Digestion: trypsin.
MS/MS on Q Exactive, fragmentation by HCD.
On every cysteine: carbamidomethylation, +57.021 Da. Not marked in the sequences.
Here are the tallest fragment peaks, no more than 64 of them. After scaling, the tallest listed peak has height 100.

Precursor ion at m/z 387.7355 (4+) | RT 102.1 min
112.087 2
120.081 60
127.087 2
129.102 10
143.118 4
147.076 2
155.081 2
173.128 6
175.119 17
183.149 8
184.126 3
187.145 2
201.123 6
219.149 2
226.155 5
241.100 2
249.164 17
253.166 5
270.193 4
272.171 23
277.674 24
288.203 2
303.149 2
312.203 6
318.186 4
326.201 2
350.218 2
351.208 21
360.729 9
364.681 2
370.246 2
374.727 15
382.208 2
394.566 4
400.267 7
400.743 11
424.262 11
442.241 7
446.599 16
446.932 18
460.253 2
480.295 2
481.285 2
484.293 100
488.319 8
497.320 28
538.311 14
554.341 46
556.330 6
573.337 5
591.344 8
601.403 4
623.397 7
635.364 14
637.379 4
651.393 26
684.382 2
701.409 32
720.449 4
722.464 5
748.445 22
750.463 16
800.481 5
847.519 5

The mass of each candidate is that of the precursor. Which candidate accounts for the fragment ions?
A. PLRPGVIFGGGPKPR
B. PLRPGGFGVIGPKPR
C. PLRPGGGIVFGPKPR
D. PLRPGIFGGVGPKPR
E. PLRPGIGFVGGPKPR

PLRPGGGIVFGPKPR, choice C.

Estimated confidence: secure
Fragment annotation:
112.087  immonium R-NH3
120.081  immonium F
127.087  internal PG-CO
155.081  internal PG
175.119  y1+
183.149  a2+
184.126  b3++
226.155  internal PK
249.164  y4++
270.193  internal LR
272.171  y2+
277.674  y5++
318.186  b7++
350.218  b3-NH3+
351.208  y6++
374.727  b8++
382.208  internal PGGGI
394.566  y12+++
400.267  y3+
400.743  y7++
424.262  b9++
446.599  y13+++
446.932  y13+++ 13C
480.295  y4-NH3+
484.293  y14+++
497.320  y4+
554.341  y5+
591.344  y12++
635.364  b7+
684.382  y6-NH3+
701.409  y6+
720.449  a8+
748.445  b8+
800.481  y7+
847.519  b9+